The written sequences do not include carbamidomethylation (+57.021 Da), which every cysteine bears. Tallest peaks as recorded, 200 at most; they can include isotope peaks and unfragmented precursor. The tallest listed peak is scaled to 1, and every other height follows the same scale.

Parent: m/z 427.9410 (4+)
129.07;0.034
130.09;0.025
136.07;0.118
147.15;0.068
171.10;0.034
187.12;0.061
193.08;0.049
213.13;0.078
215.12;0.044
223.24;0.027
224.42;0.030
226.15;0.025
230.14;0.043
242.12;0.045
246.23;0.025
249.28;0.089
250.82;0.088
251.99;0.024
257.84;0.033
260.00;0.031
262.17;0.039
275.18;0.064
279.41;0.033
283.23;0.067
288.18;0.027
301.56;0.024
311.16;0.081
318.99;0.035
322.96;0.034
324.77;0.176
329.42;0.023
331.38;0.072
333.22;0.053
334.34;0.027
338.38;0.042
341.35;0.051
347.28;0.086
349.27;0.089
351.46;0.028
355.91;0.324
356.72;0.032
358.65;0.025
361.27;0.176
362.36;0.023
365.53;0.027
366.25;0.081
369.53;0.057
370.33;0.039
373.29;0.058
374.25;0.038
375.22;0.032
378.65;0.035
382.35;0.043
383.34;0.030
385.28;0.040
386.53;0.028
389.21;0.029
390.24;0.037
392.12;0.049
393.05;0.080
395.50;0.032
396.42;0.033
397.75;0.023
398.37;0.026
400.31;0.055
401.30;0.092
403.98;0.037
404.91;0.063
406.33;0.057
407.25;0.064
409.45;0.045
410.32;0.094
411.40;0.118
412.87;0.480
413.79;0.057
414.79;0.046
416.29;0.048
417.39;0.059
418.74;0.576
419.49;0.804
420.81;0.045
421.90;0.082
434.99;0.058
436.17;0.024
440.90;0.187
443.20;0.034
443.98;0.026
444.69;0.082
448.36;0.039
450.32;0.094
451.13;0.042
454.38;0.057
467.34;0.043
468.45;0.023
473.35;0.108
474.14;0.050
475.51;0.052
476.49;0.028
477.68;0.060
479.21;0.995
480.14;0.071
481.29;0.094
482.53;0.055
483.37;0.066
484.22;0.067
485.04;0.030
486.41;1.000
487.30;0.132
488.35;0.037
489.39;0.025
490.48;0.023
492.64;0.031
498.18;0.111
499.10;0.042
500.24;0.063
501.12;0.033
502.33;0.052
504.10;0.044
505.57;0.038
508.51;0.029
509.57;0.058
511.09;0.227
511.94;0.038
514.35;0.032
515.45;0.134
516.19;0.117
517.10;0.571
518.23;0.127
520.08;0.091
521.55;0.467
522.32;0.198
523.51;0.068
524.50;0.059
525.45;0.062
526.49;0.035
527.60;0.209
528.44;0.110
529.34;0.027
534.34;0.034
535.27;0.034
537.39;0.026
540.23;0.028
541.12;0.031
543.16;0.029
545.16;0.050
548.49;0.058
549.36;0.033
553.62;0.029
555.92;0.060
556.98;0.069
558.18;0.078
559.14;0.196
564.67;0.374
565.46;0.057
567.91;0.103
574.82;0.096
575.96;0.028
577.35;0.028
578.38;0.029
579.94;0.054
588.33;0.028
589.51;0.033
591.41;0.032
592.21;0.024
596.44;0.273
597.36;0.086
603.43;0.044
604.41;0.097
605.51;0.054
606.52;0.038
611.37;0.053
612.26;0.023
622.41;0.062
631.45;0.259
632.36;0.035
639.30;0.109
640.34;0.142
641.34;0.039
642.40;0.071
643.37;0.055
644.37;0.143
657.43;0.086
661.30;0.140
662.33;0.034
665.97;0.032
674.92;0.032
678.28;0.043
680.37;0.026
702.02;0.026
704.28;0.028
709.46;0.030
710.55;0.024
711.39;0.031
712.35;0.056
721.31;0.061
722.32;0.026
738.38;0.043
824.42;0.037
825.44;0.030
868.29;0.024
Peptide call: CNDKGYFYYHVDK
ID confidence: 99%
Molecular formula: C78H105N19O23S
Theoretical neutral mass: 1707.7351 Da
Matched intensity: 31%
Bond coverage: 12 of 12
Peak assignments:
Y immonium: 136.07
y_1: 147.15
y_2: 262.17
y_7+++: 324.77
y_3: 361.27
y_3 iso1: 362.36
y_6++: 412.87
y_10+++: 440.90
y_11+++: 479.21
y_4-NH3: 481.29
y_7++: 486.41
y_4: 498.18
y_4 iso1: 499.10
y_12+++: 517.10
b_12+++: 521.55
y_8++: 567.91
y_9++: 596.44
y_5-NH3: 644.37
y_5: 661.30
y_5 iso1: 662.33
y_6: 824.42

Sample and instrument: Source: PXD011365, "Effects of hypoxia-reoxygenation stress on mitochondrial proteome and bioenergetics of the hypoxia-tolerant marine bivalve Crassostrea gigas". Species of origin: Magallana gigas. The study asks how hypoxia-reoxygenation stress changes mitochondrial function and the mitochondrial proteome and phosphoproteome of the hypoxia-tolerant Pacific oyster. Gill mitochondria from oysters exposed to normoxia (control), 24 h hypoxia, or hypoxia followed by 1 h reoxygenation were analysed. Total mitochondrial proteome (n=3 per condition) and phosphoprotein-enriched fractions (n=5 per condition) were measured. Sample details: material: gill mitochondria; extract: phosphoprotein-enriched mitochondrial proteins. Digested with trypsin. Fragment masses are of low resolution, good to about 0.5 m/z.